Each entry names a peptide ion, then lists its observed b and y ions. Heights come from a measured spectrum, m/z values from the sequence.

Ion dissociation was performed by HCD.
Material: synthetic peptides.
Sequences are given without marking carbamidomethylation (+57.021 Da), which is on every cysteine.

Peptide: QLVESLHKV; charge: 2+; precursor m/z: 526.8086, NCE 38
118.086 [6.7] (y1)
242.150 [33.3] (b2)
246.181 [92.0] (y2)
341.218 [14.7] (b3)
356.703 [2.7] (y6^2)
383.240 [100.0] (y3)
406.237 [5.3] (y7^2)
496.324 [16.0] (y4)
583.356 [56.0] (y5)
712.399 [68.0] (y6)
811.467 [60.0] (y7)
924.551 [6.7] (y8)

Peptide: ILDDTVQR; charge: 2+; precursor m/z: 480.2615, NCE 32
175.119 [6.0] (y1)
227.175 [8.0] (b2)
303.178 [3.0] (y2)
342.202 [2.0] (b3)
402.246 [3.0] (y3)
503.294 [20.0] (y4)
618.321 [22.0] (y5)
733.348 [100.0] (y6)
846.432 [37.0] (y7)

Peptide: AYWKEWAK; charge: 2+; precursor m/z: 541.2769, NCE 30
147.113 [25.0] (y1)
218.150 [14.0] (y2)
235.108 [23.0] (b2)
404.229 [21.0] (y3)
421.187 [4.0] (b3)
424.227 [53.0] (y6^2)
505.758 [40.0] (y7^2)
533.272 [36.0] (y4)
549.282 [1.0] (b4)
661.367 [60.0] (y5)
678.325 [8.0] (b5)
847.446 [100.0] (y6)
864.404 [7.0] (b6)
935.441 [8.0] (b7)
1010.509 [6.0] (y7)

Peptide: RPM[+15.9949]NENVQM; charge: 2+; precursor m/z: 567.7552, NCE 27
150.058 [20.0] (y1)
254.161 [8.0] (b2)
278.117 [25.0] (y2)
322.645 [8.0] (b5^2)
377.185 [3.0] (y3)
379.666 [36.0] (b6^2)
401.197 [14.0] (b3)
429.200 [46.0] (b7^2)
493.230 [11.0] (b8^2)
515.240 [6.0] (b4)
644.282 [13.0] (b5)
758.325 [89.0] (b6)
857.393 [100.0] (b7)
985.452 [28.0] (b8)

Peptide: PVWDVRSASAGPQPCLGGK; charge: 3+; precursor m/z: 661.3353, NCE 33
131.081 [1.0] (y3^2)
147.113 [16.0] (y1)
197.128 [42.0] (b2)
204.134 [10.0] (y2)
261.156 [25.0] (y3)
316.165 [3.0] (y6^2)
374.240 [19.0] (y4)
428.721 [5.0] (y8^2)
457.232 [4.0] (y9^2)
498.235 [10.0] (b4)
499.756 [2.0] (b9^2)
534.270 [3.0] (y5)
563.786 [3.0] (b11^2)
597.303 [2.0] (b5)
631.323 [98.0] (y6)
676.341 [2.0] (b13^2)
693.351 [8.0] (y14^2)
724.868 [3.0] (b14^2)
742.886 [63.0] (y15^2)
759.382 [2.0] (y7)
800.399 [19.0] (y16^2)
856.435 [16.0] (y8)
893.439 [100.0] (y17^2)
913.456 [13.0] (y9)
942.973 [29.0] (y18^2)
984.493 [6.0] (y10)
998.505 [3.0] (b9)
1069.542 [7.0] (b10)
1071.525 [7.0] (y11)
1126.564 [21.0] (b11)
1351.675 [3.0] (b13)